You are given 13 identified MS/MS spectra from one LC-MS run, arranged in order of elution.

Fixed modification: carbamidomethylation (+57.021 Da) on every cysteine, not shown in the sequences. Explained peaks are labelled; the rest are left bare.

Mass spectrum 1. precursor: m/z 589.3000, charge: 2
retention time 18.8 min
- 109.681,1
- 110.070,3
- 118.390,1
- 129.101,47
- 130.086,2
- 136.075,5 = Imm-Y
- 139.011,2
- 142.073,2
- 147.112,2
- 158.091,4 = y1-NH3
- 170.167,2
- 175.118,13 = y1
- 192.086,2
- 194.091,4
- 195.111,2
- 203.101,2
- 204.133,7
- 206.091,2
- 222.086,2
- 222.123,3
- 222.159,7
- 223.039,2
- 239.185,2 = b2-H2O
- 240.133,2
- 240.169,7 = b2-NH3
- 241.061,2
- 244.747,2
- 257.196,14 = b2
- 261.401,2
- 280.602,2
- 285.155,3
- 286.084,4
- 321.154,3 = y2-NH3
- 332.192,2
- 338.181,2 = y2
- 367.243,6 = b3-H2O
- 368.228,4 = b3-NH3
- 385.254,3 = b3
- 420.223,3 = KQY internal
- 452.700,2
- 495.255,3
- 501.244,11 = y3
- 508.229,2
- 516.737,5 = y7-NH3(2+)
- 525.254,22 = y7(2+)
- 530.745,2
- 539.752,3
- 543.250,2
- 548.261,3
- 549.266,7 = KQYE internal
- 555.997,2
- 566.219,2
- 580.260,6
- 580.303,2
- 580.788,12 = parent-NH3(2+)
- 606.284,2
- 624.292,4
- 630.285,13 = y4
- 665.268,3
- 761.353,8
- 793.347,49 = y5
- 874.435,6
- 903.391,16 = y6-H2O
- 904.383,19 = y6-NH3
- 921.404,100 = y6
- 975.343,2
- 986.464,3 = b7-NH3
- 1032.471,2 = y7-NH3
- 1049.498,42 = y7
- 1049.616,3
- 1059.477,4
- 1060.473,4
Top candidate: KKQYEYYR, firm
Chemical formula: C55H80N14O15
Theoretical neutral mass: 1176.5928 Da
Intensity explained: 67%
Protein: Restriction modification system DNA specificity domain protein (Fjoh_4394, A5FBL2)
Measured neutral mass: 1176.585 Da

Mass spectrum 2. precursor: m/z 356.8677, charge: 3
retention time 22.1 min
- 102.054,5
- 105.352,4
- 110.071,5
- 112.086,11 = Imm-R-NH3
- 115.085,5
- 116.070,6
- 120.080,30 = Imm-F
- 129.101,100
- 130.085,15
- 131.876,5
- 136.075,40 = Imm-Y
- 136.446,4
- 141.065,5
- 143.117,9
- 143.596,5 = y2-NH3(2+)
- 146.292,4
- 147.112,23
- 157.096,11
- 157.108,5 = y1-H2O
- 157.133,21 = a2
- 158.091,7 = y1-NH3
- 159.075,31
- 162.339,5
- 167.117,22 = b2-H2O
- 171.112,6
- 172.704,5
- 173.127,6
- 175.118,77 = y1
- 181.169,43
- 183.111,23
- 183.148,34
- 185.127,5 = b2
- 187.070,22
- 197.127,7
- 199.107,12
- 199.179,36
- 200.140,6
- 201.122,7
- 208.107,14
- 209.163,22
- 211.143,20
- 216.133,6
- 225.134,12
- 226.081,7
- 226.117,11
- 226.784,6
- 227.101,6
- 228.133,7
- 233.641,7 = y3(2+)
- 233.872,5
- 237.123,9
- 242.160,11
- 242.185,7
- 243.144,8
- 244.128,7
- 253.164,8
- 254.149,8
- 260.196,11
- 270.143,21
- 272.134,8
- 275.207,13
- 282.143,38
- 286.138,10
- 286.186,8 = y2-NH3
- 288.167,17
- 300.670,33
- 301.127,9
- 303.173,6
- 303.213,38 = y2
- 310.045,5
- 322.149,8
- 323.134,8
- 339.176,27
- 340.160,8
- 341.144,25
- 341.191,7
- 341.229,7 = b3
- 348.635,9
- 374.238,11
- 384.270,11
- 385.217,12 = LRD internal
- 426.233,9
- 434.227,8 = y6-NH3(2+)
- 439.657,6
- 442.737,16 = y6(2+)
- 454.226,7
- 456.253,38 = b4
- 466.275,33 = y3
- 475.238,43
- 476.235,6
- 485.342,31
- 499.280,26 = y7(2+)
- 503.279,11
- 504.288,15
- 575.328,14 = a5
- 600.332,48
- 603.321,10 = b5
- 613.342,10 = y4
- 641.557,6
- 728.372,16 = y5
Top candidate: ALRDFYKR, firm
Chemical formula: C49H77N15O12
Theoretical neutral mass: 1067.5876 Da
Intensity explained: 30%
Protein: Candidate alpha-glycosidase Glycoside hydrolase family 13 (Fjoh_2593, A5FGP4)
Measured neutral mass: 1067.581 Da

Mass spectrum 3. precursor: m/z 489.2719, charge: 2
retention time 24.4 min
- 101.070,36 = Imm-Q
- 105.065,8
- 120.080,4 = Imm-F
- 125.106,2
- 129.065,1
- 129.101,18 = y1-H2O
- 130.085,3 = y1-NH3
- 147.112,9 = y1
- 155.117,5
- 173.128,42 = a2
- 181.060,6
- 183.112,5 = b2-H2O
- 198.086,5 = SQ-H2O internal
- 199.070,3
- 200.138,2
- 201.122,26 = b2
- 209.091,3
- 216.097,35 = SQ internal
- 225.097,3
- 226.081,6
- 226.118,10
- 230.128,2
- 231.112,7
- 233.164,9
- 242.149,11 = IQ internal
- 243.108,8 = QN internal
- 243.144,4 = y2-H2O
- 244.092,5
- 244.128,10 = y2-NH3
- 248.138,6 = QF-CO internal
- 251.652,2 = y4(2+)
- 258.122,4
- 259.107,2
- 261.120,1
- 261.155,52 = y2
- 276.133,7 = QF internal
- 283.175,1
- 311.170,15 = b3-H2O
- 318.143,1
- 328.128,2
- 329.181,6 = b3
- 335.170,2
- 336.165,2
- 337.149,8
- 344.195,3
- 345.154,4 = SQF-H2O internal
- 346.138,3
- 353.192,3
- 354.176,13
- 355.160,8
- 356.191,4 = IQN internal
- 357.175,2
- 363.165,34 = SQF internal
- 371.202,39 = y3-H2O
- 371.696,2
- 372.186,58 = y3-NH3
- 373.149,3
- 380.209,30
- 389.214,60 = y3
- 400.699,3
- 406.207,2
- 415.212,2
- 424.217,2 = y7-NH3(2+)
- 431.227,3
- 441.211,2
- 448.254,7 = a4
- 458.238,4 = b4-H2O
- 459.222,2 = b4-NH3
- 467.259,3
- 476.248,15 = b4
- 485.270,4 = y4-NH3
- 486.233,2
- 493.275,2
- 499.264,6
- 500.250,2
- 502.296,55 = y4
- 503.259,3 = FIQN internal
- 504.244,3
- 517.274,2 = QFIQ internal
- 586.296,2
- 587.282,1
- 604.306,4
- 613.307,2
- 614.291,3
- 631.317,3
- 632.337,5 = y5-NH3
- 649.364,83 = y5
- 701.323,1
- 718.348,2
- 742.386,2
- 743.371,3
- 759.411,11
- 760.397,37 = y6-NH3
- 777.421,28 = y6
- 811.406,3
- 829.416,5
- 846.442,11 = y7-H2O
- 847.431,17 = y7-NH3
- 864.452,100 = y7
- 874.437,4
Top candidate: ISQFIQNK, firm
Chemical formula: C44H72N12O13
Theoretical neutral mass: 976.5342 Da
Intensity explained: 79%
Protein: Beta-ketoacyl-[acyl-carrier-protein] synthase III (fabH, A5FNC5)
Measured neutral mass: 976.529 Da

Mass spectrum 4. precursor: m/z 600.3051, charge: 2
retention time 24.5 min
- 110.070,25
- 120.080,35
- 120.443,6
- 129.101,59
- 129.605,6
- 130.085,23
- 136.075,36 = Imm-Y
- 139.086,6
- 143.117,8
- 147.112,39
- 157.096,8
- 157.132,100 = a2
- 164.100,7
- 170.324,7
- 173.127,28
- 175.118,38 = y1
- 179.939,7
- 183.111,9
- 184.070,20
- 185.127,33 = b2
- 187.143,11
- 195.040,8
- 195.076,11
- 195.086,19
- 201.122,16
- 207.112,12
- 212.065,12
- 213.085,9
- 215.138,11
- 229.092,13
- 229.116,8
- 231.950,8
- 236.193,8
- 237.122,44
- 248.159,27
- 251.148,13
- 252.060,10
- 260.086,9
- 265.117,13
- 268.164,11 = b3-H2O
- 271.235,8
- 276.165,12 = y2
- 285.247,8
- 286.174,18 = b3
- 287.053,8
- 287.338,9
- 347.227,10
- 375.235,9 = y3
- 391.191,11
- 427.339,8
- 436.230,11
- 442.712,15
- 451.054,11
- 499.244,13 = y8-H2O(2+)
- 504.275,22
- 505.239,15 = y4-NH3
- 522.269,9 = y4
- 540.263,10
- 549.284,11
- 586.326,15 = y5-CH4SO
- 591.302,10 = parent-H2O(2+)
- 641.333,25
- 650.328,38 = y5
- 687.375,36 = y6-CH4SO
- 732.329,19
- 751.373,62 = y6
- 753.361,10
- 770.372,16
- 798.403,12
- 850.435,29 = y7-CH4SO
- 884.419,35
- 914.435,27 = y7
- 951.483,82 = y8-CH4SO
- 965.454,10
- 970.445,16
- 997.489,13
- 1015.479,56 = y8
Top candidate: AITYTQM[Oxidation]VTR, firm
Chemical formula: C51H86N14O17S
Theoretical neutral mass: 1198.6016 Da
Intensity explained: 43%
Protein: prolyl oligopeptidase (Fjoh_5032, A5F9U0)
Measured neutral mass: 1198.596 Da
Another precursor seems to contribute: LSINEHISER (2+, m/z 599.31): 201.122 b2; 391.191 y3; 504.275 y4; 641.333 y5; 770.372 y6; 884.419 y7

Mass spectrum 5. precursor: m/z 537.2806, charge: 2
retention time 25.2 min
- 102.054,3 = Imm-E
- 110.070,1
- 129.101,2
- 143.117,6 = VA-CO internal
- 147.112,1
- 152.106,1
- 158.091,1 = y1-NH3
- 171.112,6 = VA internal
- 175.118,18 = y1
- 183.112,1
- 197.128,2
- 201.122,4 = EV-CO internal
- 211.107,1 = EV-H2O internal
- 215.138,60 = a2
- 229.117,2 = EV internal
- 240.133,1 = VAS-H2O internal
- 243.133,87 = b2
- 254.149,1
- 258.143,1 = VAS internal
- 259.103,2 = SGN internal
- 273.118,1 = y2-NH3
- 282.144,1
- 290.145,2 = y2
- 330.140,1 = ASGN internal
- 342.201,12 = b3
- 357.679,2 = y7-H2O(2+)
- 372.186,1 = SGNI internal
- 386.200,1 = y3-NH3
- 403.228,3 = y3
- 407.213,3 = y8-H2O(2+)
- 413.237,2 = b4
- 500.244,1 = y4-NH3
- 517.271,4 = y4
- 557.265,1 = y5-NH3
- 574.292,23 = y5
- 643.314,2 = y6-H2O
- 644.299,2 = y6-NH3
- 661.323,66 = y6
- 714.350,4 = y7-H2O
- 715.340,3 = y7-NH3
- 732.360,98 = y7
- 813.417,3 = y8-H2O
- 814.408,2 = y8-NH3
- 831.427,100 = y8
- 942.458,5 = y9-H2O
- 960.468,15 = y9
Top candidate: LEVASGNIDR, firm
Chemical formula: C44H76N14O17
Theoretical neutral mass: 1072.5513 Da
Intensity explained: 98%
Protein: Efflux transporter, RND family, MFP subunit (Fjoh_3228, A5FEW7)
Measured neutral mass: 1072.547 Da

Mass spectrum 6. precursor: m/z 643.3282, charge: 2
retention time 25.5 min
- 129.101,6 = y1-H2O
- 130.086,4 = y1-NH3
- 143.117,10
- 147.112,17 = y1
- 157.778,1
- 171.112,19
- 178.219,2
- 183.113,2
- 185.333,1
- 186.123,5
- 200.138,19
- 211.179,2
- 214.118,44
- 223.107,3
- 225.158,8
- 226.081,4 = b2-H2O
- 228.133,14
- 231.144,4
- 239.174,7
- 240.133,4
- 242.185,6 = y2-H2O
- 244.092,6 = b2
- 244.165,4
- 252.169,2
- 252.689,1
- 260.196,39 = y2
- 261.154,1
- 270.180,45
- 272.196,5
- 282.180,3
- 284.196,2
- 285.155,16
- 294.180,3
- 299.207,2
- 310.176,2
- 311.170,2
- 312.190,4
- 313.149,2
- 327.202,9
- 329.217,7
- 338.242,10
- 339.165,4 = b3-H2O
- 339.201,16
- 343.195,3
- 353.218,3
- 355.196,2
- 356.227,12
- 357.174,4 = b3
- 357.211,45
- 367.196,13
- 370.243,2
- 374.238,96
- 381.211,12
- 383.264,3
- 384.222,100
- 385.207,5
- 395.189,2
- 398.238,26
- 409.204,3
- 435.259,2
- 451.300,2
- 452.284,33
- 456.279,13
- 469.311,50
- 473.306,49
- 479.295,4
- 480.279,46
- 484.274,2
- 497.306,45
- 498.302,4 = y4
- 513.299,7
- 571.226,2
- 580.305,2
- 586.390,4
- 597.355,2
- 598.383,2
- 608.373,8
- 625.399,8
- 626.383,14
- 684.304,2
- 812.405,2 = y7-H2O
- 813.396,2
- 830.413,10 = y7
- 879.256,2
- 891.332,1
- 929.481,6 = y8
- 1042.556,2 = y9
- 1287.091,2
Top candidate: ENLVNSMHTIK, good
Chemical formula: C54H92N16O18S
Theoretical neutral mass: 1284.6496 Da
Intensity explained: 11%
Protein: GCN5-related N-acetyltransferase (Fjoh_2015, A5FIB9)
Measured neutral mass: 1284.642 Da

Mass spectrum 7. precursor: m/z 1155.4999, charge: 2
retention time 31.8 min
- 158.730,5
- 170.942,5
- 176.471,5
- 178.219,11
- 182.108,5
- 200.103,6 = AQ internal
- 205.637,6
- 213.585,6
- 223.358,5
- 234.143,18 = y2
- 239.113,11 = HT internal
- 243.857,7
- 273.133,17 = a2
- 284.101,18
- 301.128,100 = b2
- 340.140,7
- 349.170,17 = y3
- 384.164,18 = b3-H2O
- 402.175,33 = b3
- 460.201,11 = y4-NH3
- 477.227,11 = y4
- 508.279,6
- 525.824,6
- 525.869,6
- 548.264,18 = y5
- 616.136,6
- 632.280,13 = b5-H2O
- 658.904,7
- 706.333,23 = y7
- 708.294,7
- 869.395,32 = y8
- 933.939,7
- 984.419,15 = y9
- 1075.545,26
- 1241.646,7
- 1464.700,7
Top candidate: YHTFTAGAGWAYDYGTAQDSK, good
Chemical formula: C105H140N26O34
Theoretical neutral mass: 2309.0025 Da
Intensity explained: 67%
Protein: prolyl oligopeptidase (Fjoh_1313, A5FKD2)
Measured neutral mass: 2308.985 Da

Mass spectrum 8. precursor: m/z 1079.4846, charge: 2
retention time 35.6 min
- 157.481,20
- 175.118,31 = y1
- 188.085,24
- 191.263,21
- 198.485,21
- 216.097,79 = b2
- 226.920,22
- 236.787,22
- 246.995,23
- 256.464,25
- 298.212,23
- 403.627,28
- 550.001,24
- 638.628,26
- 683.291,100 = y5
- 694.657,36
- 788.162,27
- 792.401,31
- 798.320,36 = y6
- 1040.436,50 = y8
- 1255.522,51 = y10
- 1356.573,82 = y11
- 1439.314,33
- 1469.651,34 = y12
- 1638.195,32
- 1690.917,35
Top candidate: TNLSGTDITSQEIDSFCNR, good
Chemical formula: C87H140N26O36S
Theoretical neutral mass: 2156.9644 Da
Intensity explained: 49%
Protein: Uncharacterized protein (Fjoh_3246, A5FEV3)
Measured neutral mass: 2156.955 Da

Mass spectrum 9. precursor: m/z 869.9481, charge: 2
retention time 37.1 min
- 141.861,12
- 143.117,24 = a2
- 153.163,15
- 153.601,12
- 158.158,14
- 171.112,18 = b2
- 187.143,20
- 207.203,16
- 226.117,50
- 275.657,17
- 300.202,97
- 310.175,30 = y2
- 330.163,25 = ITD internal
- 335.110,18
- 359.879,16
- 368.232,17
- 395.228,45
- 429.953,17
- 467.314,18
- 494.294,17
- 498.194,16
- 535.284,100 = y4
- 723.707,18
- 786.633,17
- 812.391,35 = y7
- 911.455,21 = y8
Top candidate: GIITDISQVGGYPQYK, good
Chemical formula: C79H123N19O25
Theoretical neutral mass: 1737.8938 Da
Intensity explained: 36%
Protein: Candidate pectin or pectate lyase Polysaccharide lyase family 1 (Fjoh_4093, A5FCG8)
Measured neutral mass: 1737.882 Da

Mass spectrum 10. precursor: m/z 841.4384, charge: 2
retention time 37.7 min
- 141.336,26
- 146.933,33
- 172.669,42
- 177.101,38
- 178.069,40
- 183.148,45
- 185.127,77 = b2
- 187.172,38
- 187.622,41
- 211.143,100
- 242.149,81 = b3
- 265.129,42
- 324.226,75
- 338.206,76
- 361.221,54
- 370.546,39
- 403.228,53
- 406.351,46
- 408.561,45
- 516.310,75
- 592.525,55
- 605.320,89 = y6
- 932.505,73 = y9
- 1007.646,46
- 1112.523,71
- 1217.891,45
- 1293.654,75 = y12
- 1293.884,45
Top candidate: IAGFFDVDLVSGKEGK, good
Chemical formula: C77H120N18O24
Theoretical neutral mass: 1680.8723 Da
Intensity explained: 25%
Protein: Putative auto-transporter adhesin head GIN domain-containing protein (Fjoh_2749, A5FGA3)
Measured neutral mass: 1680.862 Da

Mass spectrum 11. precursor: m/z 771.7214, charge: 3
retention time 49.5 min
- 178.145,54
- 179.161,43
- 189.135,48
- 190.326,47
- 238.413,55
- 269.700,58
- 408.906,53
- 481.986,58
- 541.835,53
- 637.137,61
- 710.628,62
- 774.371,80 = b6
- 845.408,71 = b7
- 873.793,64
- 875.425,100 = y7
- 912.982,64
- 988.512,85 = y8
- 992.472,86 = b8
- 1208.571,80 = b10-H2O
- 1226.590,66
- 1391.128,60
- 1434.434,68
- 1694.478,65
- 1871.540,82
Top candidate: RPDYIEAFFSVINWTEVAR, good
Chemical formula: C108H157N27O30
Theoretical neutral mass: 2312.1590 Da
Intensity explained: 32%
Protein: Superoxide dismutase (Fjoh_1129, A5FKV6)
Measured neutral mass: 2312.142 Da

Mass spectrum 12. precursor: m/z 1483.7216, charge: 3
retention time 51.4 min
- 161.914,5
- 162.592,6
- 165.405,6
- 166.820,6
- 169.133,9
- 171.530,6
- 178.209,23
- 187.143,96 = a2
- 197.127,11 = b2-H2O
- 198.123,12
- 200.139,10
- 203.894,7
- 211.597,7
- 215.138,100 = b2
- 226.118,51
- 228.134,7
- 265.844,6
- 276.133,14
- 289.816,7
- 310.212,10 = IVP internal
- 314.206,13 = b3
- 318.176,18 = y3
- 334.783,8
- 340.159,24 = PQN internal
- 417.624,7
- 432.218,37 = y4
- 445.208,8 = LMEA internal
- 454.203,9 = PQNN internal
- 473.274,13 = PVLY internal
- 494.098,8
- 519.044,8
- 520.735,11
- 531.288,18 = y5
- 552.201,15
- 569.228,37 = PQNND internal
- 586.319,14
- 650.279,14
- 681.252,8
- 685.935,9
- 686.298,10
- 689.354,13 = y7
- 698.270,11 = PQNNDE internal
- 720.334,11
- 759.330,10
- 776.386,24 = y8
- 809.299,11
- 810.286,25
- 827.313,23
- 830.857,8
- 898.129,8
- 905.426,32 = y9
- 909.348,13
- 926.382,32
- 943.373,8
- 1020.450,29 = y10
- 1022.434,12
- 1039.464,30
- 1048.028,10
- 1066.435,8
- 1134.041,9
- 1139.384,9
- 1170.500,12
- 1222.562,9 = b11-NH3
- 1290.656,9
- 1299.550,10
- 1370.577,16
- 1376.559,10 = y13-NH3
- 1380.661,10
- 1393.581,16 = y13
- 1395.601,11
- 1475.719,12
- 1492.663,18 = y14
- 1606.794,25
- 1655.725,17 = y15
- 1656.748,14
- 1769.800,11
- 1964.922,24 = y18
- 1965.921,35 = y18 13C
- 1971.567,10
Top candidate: TIVPQNNDEEVLMEAFQLITAKPVLYVCNVDESSAVNGNK, good
Chemical formula: C193H310N50O66S2
Theoretical neutral mass: 4448.1880 Da
Intensity explained: 49%
Protein: Ribosome-binding ATPase YchF (ychF, A5FH20)
Measured neutral mass: 4448.143 Da

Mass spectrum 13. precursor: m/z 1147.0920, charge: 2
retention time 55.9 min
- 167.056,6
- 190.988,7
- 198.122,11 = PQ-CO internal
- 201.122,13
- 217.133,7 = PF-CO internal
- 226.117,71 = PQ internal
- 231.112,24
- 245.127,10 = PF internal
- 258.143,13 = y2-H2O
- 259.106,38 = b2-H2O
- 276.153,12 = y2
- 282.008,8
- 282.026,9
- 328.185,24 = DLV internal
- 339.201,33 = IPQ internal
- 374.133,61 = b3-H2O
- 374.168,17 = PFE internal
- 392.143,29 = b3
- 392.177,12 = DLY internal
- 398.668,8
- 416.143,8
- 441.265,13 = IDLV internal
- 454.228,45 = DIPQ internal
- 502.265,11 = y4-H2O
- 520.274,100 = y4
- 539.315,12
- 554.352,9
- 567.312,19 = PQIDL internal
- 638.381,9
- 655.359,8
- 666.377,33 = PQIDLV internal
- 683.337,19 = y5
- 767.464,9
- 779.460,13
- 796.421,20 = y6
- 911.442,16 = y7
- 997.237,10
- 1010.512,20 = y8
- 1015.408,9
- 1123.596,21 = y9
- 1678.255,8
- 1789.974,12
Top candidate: EFDIPQIDLVIVDLYPFEK, good
Chemical formula: C110H165N21O32
Theoretical neutral mass: 2292.1930 Da
Intensity explained: 78%
Protein: Bifunctional purine biosynthesis protein PurH (purH, A5FJX9)
Measured neutral mass: 2292.169 Da

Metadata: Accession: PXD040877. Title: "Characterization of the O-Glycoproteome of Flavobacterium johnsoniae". The sample is from Flavobacterium johnsoniae UW101. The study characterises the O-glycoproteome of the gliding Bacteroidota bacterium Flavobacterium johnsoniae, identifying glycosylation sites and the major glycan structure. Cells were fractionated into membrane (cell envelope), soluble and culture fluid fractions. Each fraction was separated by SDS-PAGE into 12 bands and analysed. The sample: strain: UW101; material: soluble fraction; extract: SDS-PAGE gel bands, trypsin digest. Digestion enzyme: trypsin. The spectra were recorded on Orbitrap Fusion Lumos.